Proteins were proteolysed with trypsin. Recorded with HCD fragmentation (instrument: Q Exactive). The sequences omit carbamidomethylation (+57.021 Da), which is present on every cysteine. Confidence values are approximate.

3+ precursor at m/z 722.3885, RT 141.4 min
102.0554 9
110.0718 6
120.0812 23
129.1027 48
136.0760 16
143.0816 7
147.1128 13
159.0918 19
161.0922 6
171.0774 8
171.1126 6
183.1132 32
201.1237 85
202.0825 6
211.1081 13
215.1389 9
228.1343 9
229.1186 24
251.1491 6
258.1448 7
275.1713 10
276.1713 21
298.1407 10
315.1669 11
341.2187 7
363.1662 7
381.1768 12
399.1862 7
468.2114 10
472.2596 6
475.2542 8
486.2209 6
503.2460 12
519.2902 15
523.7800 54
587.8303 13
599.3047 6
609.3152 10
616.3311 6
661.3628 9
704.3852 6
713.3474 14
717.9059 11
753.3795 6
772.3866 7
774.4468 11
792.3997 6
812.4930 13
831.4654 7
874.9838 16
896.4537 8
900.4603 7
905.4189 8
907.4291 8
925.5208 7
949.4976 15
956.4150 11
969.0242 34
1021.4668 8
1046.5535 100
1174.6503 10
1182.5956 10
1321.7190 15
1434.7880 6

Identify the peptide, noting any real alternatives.
EVSTSNLIFKPPVESYVQK, secure

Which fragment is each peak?
y1 = 147.1128, y2 = 275.1713, y6 = 753.3795, y8 = 949.4976, y8(2+) = 475.2542, y9 = 1046.5535, y9(2+) = 523.7800, y10 = 1174.6503, y10(2+) = 587.8303, y11 = 1321.7190, y11(2+) = 661.3628, y12(2+) = 717.9059, y13(2+) = 774.4468, y14(2+) = 831.4654, y15(2+) = 874.9838, y17(2+) = 969.0242, b2 = 229.1186, y1-18 = 129.1027, y2-17 = 258.1448, y4-18 = 519.2902, b2-18 = 211.1081, b3-18 = 298.1407, b4-18 = 399.1862, b5-18 = 486.2209, b7-18 = 713.3474, a1 = 102.0554, a2 = 201.1237, internal SN = 202.0825, internal NL = 228.1343, internal FK = 276.1713, internal SNL = 315.1669, internal NLI = 341.2187, Imm-F = 120.0812, Imm-Y = 136.0760

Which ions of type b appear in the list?
b2.

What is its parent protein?
Lysine methyltransferase 2E (inactive) (KMT2E, A0A8V0XZB7, Gallus gallus), residues 313 to 331.